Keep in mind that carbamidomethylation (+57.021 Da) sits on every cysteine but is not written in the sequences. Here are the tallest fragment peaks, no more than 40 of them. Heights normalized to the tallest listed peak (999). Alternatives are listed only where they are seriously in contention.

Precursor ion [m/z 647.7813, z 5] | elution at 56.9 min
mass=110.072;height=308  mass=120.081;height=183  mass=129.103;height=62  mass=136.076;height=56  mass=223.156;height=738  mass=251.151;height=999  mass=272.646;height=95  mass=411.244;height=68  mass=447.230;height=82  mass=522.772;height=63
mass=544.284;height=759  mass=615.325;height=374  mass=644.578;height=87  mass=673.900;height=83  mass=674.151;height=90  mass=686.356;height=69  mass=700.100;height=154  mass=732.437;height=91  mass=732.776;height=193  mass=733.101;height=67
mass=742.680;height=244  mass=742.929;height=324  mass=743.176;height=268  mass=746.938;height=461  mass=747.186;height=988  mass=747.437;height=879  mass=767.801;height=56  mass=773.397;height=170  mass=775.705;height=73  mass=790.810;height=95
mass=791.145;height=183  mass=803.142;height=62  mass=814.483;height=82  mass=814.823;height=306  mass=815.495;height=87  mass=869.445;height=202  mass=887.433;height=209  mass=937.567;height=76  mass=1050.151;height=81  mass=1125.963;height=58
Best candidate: HLPASYLYRVVLLRLKLSPKNSAAPSGQR
Posterior probability: 90%
Chemical formula: C147H244N44O38
Monoisotopic mass: 3233.8513 Da
Mass error: +5.8 ppm
Intensity explained: 41%
Protein: Raftlin-2 (RFTN2, Q52LD8)
Location: 91-119
Organism: Homo sapiens
Order not shown by the fragments: H1-L2, P3-K20, S26-R29
Annotation: 110.072 [imm H], 136.076 [imm Y], 223.156 [a2], 251.151 [b2], 272.646 [y5^2], 447.230 [y4], 544.284 [y5], 615.325 [y6], 686.356 [y7], 773.397 [y8], 887.433 [y9]

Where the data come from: The sample was taken from Homo sapiens. Proteins were subjected to digestion with trypsin. Spectra were acquired by HCD fragmentation.